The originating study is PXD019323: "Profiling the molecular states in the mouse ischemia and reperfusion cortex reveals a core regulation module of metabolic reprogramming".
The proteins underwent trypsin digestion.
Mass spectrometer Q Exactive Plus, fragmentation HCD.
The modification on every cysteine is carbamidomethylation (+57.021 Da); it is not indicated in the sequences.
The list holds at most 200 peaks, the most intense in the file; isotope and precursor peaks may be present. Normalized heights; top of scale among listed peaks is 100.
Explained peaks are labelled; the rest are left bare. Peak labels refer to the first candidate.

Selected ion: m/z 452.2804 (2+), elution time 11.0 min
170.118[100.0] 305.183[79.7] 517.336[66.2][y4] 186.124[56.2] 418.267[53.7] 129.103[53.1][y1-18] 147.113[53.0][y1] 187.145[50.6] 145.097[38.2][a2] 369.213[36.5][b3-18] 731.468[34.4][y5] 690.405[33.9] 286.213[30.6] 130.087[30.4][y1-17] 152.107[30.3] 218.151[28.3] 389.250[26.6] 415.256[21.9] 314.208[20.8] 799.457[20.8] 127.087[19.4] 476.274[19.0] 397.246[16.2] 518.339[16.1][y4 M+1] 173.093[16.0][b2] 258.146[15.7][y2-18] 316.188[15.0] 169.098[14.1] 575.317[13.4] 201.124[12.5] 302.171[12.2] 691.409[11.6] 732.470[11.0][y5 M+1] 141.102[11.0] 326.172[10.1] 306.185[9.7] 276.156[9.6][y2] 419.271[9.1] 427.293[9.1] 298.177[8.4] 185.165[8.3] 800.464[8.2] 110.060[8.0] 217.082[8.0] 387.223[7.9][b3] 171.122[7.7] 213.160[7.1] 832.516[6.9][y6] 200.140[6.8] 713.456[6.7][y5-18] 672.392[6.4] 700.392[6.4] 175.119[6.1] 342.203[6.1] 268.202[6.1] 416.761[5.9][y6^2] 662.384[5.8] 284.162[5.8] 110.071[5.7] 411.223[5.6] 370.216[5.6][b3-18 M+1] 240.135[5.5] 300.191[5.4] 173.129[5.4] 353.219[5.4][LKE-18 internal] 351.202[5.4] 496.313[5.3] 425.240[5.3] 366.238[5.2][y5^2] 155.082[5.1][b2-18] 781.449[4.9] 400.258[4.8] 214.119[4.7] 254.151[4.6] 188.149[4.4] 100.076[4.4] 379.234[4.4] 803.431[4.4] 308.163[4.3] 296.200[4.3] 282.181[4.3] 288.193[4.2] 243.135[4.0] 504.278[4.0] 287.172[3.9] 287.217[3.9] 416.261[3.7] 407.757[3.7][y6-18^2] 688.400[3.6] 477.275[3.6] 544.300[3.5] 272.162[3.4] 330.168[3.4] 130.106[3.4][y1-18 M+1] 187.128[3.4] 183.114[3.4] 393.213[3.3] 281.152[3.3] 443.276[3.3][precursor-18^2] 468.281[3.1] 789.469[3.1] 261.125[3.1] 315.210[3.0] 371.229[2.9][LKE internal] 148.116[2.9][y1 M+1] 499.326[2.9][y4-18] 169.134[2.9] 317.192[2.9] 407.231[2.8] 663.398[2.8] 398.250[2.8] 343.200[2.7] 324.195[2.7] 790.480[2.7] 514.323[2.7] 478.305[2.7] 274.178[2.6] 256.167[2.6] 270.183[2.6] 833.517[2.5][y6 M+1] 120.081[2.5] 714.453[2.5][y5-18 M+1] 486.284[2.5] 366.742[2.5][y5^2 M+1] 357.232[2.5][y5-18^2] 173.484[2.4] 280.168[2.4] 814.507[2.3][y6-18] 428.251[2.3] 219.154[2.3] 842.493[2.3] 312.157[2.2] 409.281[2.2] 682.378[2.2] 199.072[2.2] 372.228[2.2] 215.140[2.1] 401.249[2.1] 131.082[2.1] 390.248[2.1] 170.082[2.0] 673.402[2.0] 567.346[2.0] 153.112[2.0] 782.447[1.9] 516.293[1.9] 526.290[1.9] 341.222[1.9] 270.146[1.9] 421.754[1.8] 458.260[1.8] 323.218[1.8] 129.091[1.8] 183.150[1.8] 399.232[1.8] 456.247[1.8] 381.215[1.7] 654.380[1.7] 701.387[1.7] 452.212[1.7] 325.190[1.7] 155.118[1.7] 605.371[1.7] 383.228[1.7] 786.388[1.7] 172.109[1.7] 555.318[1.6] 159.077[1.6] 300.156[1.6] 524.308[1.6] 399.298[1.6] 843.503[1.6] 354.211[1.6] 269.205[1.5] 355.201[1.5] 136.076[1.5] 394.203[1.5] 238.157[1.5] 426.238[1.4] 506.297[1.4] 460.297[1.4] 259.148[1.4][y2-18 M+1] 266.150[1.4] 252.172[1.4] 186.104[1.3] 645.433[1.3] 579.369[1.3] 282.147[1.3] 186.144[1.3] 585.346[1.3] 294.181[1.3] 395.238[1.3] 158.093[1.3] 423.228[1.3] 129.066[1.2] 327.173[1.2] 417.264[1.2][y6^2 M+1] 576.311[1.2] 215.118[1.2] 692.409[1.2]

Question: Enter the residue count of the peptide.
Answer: Residues: 7.

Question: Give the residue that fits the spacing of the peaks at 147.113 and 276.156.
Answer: The two peaks differ by 129.043; this matches glutamate (E), residue mass 129.043.

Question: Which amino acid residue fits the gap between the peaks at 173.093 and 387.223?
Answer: Subtraction gives 214.130, which matches the residue mass of lysine (K) with hydroxyisobutyrylation (214.132).

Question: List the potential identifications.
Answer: {"ATK[hydroxyisobutyryl]LKEK": "90%"}

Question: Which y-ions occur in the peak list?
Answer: y1, y2, y4, y5 and y6.

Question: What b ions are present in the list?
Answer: b2 and b3.

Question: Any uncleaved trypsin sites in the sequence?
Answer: 1 skipped, after K5.

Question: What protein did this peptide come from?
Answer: NEDD4-binding protein 2-like 2 (N4bp2, F8VQG7), residues 1430 to 1436; number of other genes with the same peptide: 1.